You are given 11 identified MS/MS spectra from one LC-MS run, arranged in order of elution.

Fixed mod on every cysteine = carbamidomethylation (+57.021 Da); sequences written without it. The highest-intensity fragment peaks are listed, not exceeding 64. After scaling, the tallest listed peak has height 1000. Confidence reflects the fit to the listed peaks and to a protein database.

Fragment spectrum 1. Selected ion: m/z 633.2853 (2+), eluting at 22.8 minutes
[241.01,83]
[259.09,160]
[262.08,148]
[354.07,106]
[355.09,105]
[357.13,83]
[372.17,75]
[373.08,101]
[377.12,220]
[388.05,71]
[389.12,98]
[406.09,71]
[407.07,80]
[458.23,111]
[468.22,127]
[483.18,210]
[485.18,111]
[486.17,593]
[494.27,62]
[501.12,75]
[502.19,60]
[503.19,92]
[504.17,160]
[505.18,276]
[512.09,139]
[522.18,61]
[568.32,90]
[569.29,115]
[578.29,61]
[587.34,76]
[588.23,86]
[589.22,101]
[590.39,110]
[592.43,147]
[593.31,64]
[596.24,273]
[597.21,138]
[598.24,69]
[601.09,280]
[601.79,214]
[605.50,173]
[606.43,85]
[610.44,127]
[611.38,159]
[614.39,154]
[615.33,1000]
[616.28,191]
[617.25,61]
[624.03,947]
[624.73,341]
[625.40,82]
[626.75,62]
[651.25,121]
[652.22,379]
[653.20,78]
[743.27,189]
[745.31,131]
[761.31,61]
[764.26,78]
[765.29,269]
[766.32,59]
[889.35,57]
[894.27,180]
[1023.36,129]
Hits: {"ELEELM(ox)QN(deam)SR": 0.95}
Explained intensity: 39%
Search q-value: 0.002
Interpreted peaks: 262.08 [y2] | 354.07 [b3-H2O] | 372.17 [b3] | 377.12 [y3] | 483.18 [b4-H2O] | 501.12 [b4] | 505.18 [y4] | 596.24 [b5-H2O] | 597.21 [b5-H2O M+1] | 614.39 [b5] | 624.03 [parent-H2O^2] | 652.22 [y5] | 653.20 [y5 M+1] | 743.27 [b6-H2O] | 761.31 [b6] | 765.29 [y6] | 766.32 [y6 M+1] | 889.35 [b7] | 894.27 [y7] | 1023.36 [y8]

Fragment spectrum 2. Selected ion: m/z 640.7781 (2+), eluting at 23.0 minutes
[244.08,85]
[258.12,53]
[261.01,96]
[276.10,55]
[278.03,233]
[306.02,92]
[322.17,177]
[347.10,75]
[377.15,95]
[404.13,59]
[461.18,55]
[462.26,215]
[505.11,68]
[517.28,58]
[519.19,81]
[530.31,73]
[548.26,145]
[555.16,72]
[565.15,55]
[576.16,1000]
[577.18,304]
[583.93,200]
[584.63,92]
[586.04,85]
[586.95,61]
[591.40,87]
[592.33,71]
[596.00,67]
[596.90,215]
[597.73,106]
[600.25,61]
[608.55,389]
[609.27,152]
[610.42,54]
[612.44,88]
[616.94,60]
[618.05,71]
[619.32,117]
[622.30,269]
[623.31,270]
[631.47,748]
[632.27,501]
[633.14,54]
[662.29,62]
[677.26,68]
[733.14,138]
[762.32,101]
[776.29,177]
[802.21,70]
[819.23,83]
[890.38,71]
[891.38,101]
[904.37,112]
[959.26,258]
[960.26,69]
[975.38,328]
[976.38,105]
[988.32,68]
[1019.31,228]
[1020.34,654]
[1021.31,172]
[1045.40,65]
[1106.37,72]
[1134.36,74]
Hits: {"LM(ox)EENWN(deam)AEK": 0.95}
Explained intensity: 27%
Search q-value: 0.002
Interpreted peaks: 258.12 [y2-H2O] | 261.01 [b2] | 276.10 [y2] | 347.10 [y3] | 462.26 [y4] | 519.19 [b4] | 631.47 [parent-H2O^2] | 762.32 [y6] | 802.21 [b6-NH3] | 819.23 [b6] | 891.38 [y7] | 988.32 [b8-NH3] | 1020.34 [y8] | 1021.31 [y8 M+1] | 1106.37 [a9] | 1134.36 [b9]

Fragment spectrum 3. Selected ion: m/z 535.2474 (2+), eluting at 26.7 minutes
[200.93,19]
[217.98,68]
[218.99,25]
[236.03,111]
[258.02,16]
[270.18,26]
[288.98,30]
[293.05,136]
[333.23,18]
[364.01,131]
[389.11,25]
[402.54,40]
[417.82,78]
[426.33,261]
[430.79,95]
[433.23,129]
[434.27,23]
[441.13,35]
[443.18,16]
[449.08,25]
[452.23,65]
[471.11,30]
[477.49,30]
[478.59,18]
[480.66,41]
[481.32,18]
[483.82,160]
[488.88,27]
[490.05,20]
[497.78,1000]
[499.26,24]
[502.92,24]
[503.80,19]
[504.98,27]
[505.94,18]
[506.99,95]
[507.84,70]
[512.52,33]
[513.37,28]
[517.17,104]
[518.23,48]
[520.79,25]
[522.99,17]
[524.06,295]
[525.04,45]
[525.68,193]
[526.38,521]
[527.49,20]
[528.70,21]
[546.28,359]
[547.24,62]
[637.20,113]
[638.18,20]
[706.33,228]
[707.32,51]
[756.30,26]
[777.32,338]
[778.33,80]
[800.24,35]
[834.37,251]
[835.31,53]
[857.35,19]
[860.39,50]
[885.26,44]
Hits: {"RLYICAGCG": 0.99}
Explained intensity: 67%
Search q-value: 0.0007
Interpreted peaks: 217.98 [y2-H2O] | 236.03 [y2] | 270.18 [b2] | 293.05 [y3] | 364.01 [y4] | 433.23 [b3] | 434.27 [b3 M+1] | 497.78 [b8^2] | 524.06 [y5] | 525.04 [y5 M+1] | 526.38 [parent-H2O^2] | 546.28 [b4] | 547.24 [b4 M+1] | 637.20 [y6] | 638.18 [y6 M+1] | 706.33 [b5] | 707.32 [b5 M+1] | 777.32 [b6] | 778.33 [b6 M+1] | 800.24 [y7] | 834.37 [b7] | 835.31 [b7 M+1]

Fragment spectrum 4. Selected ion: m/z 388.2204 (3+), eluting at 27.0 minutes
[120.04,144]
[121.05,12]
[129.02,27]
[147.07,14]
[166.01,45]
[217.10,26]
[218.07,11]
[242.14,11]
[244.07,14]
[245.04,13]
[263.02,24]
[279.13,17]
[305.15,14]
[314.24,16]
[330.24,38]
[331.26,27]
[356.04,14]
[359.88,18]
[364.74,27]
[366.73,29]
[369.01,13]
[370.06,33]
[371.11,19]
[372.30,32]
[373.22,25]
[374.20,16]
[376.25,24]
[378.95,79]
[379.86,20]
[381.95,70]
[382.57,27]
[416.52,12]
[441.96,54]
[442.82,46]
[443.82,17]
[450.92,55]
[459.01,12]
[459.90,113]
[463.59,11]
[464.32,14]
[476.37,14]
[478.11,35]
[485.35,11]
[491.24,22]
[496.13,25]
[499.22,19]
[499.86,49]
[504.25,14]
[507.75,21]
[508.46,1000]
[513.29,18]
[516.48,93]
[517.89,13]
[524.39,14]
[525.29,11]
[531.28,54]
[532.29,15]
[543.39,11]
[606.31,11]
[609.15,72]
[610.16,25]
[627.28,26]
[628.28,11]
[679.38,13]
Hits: {"FN(deam)QIKAELAK": 0.90, "FNQ(deam)IKAELAK": 0.05}
These differ only in where the modification sits.
Explained intensity: 47%
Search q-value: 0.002
Interpreted peaks for the leading candidate: 120.04 [imm F] | 263.02 [b2] | 330.24 [y6^2] | 450.92 [y8^2] | 508.46 [y9^2] | 531.28 [y5] | 532.29 [y5 M+1]

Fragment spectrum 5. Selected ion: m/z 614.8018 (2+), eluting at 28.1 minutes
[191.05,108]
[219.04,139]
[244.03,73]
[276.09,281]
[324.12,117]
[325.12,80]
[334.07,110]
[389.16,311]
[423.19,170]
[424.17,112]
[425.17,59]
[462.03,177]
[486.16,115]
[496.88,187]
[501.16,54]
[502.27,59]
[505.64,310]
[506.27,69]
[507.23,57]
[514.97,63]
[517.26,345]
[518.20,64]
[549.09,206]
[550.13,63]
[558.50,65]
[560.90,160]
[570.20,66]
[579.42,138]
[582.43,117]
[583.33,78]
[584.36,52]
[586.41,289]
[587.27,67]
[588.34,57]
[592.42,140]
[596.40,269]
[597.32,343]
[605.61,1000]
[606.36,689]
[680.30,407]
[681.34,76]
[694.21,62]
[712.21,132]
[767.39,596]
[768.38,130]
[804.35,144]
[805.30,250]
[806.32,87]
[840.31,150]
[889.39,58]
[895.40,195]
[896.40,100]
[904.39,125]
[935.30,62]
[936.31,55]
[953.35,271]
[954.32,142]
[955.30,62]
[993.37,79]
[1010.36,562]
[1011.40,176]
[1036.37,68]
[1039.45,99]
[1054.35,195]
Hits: {"AFN(deam)QSYQLTR": 0.95}
Explained intensity: 60%
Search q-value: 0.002
Interpreted peaks: 191.05 [a2] | 219.04 [b2] | 276.09 [y2] | 334.07 [b3] | 389.16 [y3] | 462.03 [b4] | 505.64 [y8^2] | 517.26 [y4] | 518.20 [y4 M+1] | 549.09 [b5] | 550.13 [b5 M+1] | 570.20 [y9-H2O^2] | 579.42 [y9^2] | 605.61 [parent-H2O^2] | 680.30 [y5] | 681.34 [y5 M+1] | 694.21 [b6-H2O] | 712.21 [b6] | 767.39 [y6] | 768.38 [y6 M+1] | 840.31 [b7] | 895.40 [y7] | 896.40 [y7 M+1] | 935.30 [b8-H2O] | 953.35 [b8] | 954.32 [b8 M+1] | 993.37 [y8-NH3] | 1010.36 [y8] | 1011.40 [y8 M+1] | 1036.37 [b9-H2O] | 1054.35 [b9]

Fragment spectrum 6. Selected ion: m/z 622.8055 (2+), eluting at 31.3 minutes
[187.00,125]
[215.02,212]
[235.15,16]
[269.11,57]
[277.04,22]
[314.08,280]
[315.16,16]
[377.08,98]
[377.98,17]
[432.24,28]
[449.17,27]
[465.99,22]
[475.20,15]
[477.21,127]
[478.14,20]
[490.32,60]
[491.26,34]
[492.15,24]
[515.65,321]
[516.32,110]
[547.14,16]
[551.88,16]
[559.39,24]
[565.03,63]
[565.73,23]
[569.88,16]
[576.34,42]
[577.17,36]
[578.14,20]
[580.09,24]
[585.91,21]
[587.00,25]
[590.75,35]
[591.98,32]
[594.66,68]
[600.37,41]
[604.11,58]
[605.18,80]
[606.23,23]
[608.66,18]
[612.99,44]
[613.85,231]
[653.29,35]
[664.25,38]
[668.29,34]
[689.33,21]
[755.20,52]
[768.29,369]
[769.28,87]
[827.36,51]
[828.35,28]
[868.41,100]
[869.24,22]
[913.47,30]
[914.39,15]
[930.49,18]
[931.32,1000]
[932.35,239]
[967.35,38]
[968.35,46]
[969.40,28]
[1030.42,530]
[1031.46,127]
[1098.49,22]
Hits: {"DVVYN(deam)YITEK": 0.99}
Explained intensity: 75%
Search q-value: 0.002
Interpreted peaks: 187.00 [a2] | 215.02 [b2] | 314.08 [b3] | 377.08 [y3] | 377.98 [y3 M+1] | 449.17 [a4] | 477.21 [b4] | 478.14 [b4 M+1] | 490.32 [y4] | 515.65 [y8^2] | 613.85 [parent-H2O^2] | 653.29 [y5] | 755.20 [b6] | 768.29 [y6] | 769.28 [y6 M+1] | 868.41 [b7] | 869.24 [b7 M+1] | 931.32 [y7] | 932.35 [y7 M+1] | 969.40 [b8] | 1030.42 [y8] | 1031.46 [y8 M+1] | 1098.49 [b9]

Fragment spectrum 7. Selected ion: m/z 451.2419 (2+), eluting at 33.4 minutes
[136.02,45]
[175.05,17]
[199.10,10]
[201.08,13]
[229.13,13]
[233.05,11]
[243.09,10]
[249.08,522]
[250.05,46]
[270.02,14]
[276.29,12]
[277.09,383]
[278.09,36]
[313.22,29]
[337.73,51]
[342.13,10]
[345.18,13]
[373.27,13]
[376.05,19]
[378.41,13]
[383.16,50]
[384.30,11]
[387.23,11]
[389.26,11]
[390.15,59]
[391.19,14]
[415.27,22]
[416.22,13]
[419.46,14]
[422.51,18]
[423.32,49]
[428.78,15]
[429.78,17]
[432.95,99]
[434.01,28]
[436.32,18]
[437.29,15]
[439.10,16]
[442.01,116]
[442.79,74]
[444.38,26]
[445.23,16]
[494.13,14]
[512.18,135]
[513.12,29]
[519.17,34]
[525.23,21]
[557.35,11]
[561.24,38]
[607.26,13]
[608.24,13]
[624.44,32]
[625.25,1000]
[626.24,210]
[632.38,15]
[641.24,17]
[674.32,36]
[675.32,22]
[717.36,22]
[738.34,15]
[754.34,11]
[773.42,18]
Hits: {"YIIELNH": 0.99}
Explained intensity: 70%
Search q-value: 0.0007
Interpreted peaks: 249.08 [a2] | 277.09 [b2] | 313.22 [y5^2] | 383.16 [y3] | 384.30 [y3 M+1] | 390.15 [b3] | 391.19 [b3 M+1] | 442.01 [parent-H2O^2] | 512.18 [y4] | 513.12 [y4 M+1] | 519.17 [b4] | 625.25 [y5] | 626.24 [y5 M+1]

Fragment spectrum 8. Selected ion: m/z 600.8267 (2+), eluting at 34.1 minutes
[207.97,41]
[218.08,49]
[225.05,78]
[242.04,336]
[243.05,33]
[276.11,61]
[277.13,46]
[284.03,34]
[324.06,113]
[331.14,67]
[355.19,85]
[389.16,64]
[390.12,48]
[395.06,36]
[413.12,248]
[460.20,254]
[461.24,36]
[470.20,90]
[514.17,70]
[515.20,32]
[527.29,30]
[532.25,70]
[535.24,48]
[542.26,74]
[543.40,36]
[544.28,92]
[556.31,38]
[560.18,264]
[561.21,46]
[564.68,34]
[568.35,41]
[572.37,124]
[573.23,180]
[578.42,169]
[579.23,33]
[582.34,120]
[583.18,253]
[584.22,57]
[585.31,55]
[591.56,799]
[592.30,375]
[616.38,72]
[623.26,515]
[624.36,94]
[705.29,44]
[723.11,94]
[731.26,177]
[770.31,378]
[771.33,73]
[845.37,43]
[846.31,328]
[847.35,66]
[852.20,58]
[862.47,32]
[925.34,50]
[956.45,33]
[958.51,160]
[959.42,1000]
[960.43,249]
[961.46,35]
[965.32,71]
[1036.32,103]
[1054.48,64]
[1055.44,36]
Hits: {"LQLDN(deam)NIIEK": 0.95}
Explained intensity: 43%
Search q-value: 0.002
Interpreted peaks: 225.05 [b2-NH3] | 242.04 [b2] | 276.11 [y2] | 355.19 [b3] | 389.16 [y3] | 470.20 [b4] | 544.28 [y9^2] | 591.56 [parent-H2O^2] | 616.38 [y5] | 731.26 [y6] | 846.31 [y7] | 847.35 [y7 M+1] | 925.34 [b8] | 959.42 [y8] | 960.43 [y8 M+1] | 1054.48 [b9] | 1055.44 [b9 M+1]

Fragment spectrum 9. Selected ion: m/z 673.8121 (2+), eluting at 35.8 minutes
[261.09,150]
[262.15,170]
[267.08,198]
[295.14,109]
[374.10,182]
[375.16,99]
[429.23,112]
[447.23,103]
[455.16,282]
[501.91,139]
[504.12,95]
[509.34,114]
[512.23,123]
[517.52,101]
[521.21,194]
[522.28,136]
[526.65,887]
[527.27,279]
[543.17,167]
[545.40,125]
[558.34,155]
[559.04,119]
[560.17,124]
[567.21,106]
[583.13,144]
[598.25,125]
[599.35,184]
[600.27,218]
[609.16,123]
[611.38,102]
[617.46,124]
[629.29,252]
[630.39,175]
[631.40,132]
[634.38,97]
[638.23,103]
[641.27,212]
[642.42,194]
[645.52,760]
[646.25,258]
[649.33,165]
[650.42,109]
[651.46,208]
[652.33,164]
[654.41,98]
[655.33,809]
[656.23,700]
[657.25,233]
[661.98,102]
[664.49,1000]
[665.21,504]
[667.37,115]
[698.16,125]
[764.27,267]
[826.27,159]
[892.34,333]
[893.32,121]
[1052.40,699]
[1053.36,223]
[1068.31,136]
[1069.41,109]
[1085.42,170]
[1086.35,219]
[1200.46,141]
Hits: {"FFCQN(deam)QFLNK": 0.95}
Explained intensity: 42%
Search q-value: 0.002
Interpreted peaks: 261.09 [y2] | 267.08 [a2] | 295.14 [b2] | 374.10 [y3] | 455.16 [b3] | 521.21 [y4] | 526.65 [y8^2] | 583.13 [b4] | 600.27 [y9^2] | 649.33 [y5] | 664.49 [parent-H2O^2] | 698.16 [b5] | 764.27 [y6] | 826.27 [b6] | 892.34 [y7] | 893.32 [y7 M+1] | 1052.40 [y8] | 1053.36 [y8 M+1] | 1068.31 [b8-H2O] | 1069.41 [b8-H2O M+1] | 1086.35 [b8] | 1200.46 [b9]

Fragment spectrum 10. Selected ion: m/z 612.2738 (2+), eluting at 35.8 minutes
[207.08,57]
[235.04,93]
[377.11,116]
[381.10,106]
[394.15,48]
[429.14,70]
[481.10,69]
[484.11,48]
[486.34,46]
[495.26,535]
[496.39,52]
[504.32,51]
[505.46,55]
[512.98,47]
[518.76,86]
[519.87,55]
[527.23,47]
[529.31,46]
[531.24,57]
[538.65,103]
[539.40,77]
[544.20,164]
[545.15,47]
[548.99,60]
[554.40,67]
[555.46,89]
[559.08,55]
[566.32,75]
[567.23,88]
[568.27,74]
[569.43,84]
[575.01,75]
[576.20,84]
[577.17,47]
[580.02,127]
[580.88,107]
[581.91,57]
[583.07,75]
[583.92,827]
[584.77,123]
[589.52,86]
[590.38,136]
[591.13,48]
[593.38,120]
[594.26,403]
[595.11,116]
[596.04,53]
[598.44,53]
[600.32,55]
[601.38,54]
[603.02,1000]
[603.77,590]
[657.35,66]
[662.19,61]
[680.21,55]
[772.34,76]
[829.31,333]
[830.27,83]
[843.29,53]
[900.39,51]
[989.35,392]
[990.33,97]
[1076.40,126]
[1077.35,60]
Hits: {"FSCGN(deam)IYSFK": 0.99}
Explained intensity: 45%
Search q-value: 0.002
Interpreted peaks: 207.08 [a2] | 235.04 [b2] | 377.11 [b3-H2O] | 381.10 [y3] | 495.26 [y8^2] | 527.23 [y4-NH3] | 538.65 [y9^2] | 544.20 [y4] | 545.15 [y4 M+1] | 567.23 [b5] | 603.02 [parent-H2O^2] | 657.35 [y5] | 662.19 [b6-H2O] | 680.21 [b6] | 772.34 [y6] | 829.31 [y7] | 830.27 [y7 M+1] | 843.29 [b7] | 989.35 [y8] | 990.33 [y8 M+1] | 1076.40 [y9] | 1077.35 [b9]

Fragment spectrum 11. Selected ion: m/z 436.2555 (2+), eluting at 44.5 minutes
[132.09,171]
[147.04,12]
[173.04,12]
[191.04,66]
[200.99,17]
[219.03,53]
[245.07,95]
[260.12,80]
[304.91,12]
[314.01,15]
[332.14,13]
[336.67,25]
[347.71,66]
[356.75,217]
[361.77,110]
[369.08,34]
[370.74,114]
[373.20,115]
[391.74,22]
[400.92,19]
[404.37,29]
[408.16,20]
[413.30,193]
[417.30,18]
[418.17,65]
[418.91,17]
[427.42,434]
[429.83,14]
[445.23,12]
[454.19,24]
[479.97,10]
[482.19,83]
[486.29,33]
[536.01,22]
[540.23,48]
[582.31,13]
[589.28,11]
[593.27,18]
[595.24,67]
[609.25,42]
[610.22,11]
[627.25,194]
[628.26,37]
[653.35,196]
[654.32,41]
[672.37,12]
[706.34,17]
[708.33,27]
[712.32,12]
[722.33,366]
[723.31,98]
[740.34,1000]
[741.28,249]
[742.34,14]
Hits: {"AFAHLSIL": 0.99}
Explained intensity: 68%
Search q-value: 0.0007
Interpreted peaks: 132.09 [y1] | 191.04 [a2] | 219.03 [b2] | 245.07 [y2] | 370.74 [b7^2] | 427.42 [parent-H2O^2] | 540.23 [b5] | 609.25 [b6-H2O] | 610.22 [b6-H2O M+1] | 627.25 [b6] | 628.26 [b6 M+1] | 653.35 [y6] | 654.32 [y6 M+1] | 722.33 [b7-H2O] | 723.31 [b7-H2O M+1] | 740.34 [b7] | 741.28 [b7 M+1]

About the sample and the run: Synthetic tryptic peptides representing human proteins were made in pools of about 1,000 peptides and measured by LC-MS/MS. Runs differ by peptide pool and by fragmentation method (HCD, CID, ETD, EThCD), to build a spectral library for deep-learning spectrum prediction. Note that the data were acquired on Orbitrap Fusion ETD with CID fragmentation. MS2 resolution: low (0.5 m/z tolerance). These are synthetic peptides, not a digest.